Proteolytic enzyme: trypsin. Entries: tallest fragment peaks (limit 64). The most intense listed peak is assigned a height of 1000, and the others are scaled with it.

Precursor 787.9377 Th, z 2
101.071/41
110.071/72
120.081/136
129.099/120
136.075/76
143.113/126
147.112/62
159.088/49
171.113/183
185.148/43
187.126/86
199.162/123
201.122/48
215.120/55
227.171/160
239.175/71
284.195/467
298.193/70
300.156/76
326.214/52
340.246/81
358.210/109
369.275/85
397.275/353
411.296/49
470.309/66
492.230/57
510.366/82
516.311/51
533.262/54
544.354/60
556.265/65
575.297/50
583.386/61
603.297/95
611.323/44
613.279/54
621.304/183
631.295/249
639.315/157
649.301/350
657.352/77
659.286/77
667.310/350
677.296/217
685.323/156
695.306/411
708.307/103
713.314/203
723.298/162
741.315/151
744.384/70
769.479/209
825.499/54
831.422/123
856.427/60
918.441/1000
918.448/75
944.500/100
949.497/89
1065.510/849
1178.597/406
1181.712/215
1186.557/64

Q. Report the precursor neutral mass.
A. With 1.00728 as the proton mass, (m/z − 1.00728) × 2 = 1573.861 Da.

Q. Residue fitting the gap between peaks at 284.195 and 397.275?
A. The step is 113.080; leucine or isoleucine (L/I) has residue mass 113.084 and matches it.

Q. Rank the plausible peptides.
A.
1. AVILLFPLSEESEK (99%)

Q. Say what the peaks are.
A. 120.081 -> F immonium | 147.112 -> y1 | 171.113 -> b2 | 284.195 -> b3 | 358.210 -> internal LFP | 397.275 -> b4 | 492.230 -> y4 | 510.366 -> b5 | 533.262 -> y9^2 | 708.307 -> y6 | 918.441 -> y8 | 1065.510 -> y9 | 1178.597 -> y10